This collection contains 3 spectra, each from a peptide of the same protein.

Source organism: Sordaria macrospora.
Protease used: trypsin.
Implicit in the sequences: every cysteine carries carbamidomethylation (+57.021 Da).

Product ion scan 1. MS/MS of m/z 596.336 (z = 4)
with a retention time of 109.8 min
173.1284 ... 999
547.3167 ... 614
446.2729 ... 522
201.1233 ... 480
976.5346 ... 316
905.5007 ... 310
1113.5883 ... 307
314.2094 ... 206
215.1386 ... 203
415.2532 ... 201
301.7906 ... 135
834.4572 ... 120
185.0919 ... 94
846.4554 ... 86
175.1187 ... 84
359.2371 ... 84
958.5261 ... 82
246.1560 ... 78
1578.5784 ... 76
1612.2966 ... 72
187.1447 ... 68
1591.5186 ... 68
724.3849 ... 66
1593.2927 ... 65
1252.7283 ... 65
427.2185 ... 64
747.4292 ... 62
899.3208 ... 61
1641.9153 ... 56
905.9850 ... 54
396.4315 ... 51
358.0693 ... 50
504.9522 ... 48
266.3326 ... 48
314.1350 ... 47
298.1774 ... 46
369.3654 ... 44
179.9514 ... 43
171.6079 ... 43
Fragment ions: y3-NH3²⁺ (171.6079); a2 (173.1284); y1 (175.1187); PS internal (185.0919); LT-CO internal (187.1447); b2 (201.1233); LT internal (215.1386); y2 (246.1560); PSE internal (314.1350); b3 (314.2094); y3 (359.2371); b4 (415.2532); PSEL internal (427.2185); y4 (446.2729); y5 (547.3167); y7 (747.4292); y8 (834.4572); y9 (905.5007); y10-H2O (958.5261); y10 (976.5346); y11 (1113.5883)
Call: SILTPSELTTLLHAASSLTSLAR (99%)

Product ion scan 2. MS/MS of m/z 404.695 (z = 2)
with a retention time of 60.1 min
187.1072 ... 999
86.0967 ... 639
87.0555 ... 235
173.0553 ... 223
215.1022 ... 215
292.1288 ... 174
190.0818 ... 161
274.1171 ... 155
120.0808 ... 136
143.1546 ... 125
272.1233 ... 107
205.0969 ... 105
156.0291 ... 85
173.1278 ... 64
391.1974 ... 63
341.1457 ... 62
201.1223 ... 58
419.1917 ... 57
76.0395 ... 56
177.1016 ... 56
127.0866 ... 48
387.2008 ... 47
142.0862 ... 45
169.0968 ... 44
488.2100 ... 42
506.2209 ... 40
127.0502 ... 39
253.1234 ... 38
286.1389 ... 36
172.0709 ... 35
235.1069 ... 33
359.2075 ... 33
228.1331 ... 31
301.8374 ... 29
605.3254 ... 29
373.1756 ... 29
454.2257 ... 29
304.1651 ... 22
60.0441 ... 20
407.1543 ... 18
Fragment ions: S immonium (60.0441); y1 (76.0395); L/I immonium (86.0967); N immonium (87.0555); F immonium (120.0808); y2-H2O (172.0709); y2-NH3 (173.0553); SL-CO internal (173.1278); GF-CO internal (177.1016); a2 (187.1072); y2 (190.0818); SL internal (201.1223); GF internal (205.0969); b2 (215.1022); LN internal (228.1331); FS internal (235.1069); b3 (272.1233); GFS-H2O internal (274.1171); y3-NH3 (286.1389); GFS internal (292.1288); VGF internal (304.1651); a4 (391.1974); b4 (419.1917); b5-H2O (488.2100); b5 (506.2209)
Call: DVGFSLNG (99%)

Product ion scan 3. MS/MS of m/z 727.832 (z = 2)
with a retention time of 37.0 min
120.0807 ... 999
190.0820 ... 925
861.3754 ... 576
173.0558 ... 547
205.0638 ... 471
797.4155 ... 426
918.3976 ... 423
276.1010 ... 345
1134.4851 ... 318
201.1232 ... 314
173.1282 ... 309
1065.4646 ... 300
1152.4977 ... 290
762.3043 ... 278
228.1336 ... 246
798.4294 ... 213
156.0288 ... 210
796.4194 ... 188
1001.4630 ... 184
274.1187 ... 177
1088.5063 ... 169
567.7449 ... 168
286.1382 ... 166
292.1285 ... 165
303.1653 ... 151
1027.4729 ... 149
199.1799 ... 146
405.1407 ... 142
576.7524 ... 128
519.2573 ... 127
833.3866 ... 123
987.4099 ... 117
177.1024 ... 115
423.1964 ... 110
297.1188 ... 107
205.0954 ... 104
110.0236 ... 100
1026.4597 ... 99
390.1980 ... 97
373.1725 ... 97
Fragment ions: F immonium (120.0807); y2-NH3 (173.0558); SL-CO internal (173.1282); GF-CO internal (177.1024); y2 (190.0820); SL internal (201.1232); b2 (205.0638); GF internal (205.0954); LN internal (228.1336); GFS-H2O internal (274.1187); b3 (276.1010); y3-NH3 (286.1382); GFS internal (292.1285); y3 (303.1653); y4-NH3 (373.1725); y4 (390.1980); b4 (405.1407); y5-H2O (519.2573); b11-H2O²⁺ (567.7449); b11²⁺ (576.7524); b7 (762.3043); a8 (833.3866); b8 (861.3754); b9 (918.3976); b10-CH4SO (1001.4630); b10 (1065.4646); b11-CH4SO (1088.5063); b11-H2O (1134.4851); b11 (1152.4977)
Call: M[+15.9949]GAENKDVGFSLNG (99%)

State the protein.
Phytanoyl-CoA dioxygenase family protein (SMACR_03481, A0A8S8ZXQ5).

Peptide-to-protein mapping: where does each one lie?
SILTPSELTTLLHAASSLTSLAR (27-49), MGAENKDVGFSLNG (280-293), DVGFSLNG (286-293).

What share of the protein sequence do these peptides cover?
37 of 293 residues; coverage 13%.